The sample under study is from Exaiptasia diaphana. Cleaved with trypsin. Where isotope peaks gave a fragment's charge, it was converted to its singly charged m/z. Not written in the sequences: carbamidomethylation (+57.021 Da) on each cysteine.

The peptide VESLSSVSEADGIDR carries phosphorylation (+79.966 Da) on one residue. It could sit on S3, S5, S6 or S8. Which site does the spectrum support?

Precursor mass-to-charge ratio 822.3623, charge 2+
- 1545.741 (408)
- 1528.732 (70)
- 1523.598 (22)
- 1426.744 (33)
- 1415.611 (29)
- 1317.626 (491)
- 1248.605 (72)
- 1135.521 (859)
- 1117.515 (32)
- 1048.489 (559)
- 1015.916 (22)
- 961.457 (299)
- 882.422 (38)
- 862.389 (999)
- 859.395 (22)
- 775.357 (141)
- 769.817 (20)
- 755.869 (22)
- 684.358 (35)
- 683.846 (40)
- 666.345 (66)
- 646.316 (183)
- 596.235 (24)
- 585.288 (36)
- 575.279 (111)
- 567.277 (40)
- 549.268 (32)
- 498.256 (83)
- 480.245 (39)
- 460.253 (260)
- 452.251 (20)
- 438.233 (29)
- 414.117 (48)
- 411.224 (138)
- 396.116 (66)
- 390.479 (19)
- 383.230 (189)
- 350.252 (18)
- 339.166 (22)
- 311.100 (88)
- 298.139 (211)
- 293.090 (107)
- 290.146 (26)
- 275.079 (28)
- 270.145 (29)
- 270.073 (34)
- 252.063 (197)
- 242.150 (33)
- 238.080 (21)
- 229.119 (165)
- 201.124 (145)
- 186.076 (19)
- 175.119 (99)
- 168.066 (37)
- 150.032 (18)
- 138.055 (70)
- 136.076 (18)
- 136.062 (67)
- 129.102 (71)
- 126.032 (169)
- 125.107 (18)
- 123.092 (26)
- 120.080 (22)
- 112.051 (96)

Localization to S3 is in line with b3+ at 396.116, y11+ at 1135.521 and y12+ at 1248.605; localization to S5 is not. Modification at S3 explains y10+ at 1048.489, y11+ at 1135.521 and y12+ at 1248.605; modification at S6 does not. The evidence from y8+ at 862.389, y10+ at 1048.489 and y11+ at 1135.521 fits S3 and not S8. The modified residue is S3: VES(ph)LSSVSEADGIDR.

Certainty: 99%
Annotated peaks:
175.12: y1+
201.12: a2+
229.12: b2+
290.15: y2+
298.14: b3-H3PO4+
396.12: b3+
411.22: b4-H3PO4+
460.25: y4+
498.26: b5-H3PO4+
575.28: y5+
585.29: b6-H3PO4+
596.24: b5+
646.32: y6+
684.36: b7-H3PO4+
775.36: y7+
862.39: y8+
961.46: y9+
1048.49: y10+
1117.52: y11-H2O+
1135.52: y11+
1248.61: y12+
1317.63: y13-H3PO4+
1415.61: y13+